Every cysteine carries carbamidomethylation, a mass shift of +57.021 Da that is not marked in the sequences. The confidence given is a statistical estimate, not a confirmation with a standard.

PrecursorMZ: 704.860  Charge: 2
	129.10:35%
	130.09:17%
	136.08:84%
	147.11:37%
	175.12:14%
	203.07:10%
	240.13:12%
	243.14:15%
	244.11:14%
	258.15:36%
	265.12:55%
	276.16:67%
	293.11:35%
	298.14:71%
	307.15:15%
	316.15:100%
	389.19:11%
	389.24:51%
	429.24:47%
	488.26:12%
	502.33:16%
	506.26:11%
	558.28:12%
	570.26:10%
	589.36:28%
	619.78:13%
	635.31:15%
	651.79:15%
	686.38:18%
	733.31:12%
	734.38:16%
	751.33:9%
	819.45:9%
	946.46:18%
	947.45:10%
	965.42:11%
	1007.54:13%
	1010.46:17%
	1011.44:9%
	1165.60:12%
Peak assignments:
147.11  y(1) +K
1007.54  y(10)
1165.60  y(12) +SA
244.11  b(2) +GW
129.10  y(1)-H2O
130.09  y(1)-NH3
First choice: GWSASTTGTIDGKK
Posterior probability: 90%
Formula: C60H97N17O22
Intensity explained: 13%
Backbone bonds with an ion: 3 of 13
Neutral mass: 1407.705 Da

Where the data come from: The analysed material came from Arabidopsis thaliana. Sample details: strain: Col-0; genotype: wild type; material: seedlings (cotyledons); treatment: lincomycin; time: 6 days after sowing; extract: soluble protein fraction. Protein cleavage by trypsin. The experiment used Q Exactive as its mass spectrometer.